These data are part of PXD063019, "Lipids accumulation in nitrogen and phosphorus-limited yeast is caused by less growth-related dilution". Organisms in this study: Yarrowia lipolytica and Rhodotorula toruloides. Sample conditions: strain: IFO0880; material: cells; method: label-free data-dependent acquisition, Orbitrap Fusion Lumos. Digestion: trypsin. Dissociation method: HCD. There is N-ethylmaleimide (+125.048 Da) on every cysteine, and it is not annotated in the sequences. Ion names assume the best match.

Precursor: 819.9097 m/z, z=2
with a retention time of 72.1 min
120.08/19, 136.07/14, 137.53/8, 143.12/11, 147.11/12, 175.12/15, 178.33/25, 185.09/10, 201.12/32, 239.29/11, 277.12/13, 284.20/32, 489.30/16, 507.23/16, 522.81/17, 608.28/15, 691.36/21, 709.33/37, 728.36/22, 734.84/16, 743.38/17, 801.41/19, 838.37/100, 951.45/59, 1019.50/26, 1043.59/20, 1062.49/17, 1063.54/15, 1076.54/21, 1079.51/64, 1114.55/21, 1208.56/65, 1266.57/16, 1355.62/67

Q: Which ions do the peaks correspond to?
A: {"y7": 838.37, "y11": 1355.62, "y10": 1208.56, "y9": 1079.51, "y8": 951.45, "y6": 709.33, "b3": 284.20, "imm F": 120.08, "y9-NH3": 1062.49, "y4": 507.23, "y1": 175.12, "y5": 608.28, "internal FE": 277.12, "a2": 143.12}

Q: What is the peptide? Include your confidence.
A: GLIFEQIETTSMNR [99%]

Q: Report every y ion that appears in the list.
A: y1, y4, y5, y6, y7, y8, y9, y10 and y11.

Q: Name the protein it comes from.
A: RHTO0S13e00870g1_1 (RHTO0S_13e00870g, A0A061BBM5, Rhodotorula toruloides), residues 616 to 629 (other genes whose proteins hold it: 3).

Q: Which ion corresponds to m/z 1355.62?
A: The ion y11 gives the peak at m/z 1355.62; it corresponds to the last 11 residues (FEQIETTSMNR), charge 1+.

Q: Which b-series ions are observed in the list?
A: b3.